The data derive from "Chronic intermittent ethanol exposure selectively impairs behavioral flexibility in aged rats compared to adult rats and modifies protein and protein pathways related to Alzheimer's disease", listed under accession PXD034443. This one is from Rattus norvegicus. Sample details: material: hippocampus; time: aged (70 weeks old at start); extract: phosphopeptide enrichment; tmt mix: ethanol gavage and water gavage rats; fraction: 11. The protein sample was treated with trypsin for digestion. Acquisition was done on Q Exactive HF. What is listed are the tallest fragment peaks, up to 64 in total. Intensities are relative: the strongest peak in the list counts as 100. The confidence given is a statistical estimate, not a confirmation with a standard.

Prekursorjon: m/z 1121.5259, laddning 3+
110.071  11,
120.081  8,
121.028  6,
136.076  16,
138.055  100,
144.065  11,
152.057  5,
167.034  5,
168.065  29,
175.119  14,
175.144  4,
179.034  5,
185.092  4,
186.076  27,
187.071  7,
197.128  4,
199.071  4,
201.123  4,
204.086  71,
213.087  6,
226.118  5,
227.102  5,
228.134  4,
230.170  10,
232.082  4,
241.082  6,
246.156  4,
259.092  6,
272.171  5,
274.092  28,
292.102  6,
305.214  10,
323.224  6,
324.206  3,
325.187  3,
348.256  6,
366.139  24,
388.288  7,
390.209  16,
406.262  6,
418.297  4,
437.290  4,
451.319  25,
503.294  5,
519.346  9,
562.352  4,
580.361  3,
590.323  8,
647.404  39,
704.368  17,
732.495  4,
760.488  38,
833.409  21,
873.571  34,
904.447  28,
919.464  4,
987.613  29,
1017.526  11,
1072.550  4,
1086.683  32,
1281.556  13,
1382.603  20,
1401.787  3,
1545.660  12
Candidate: unassigned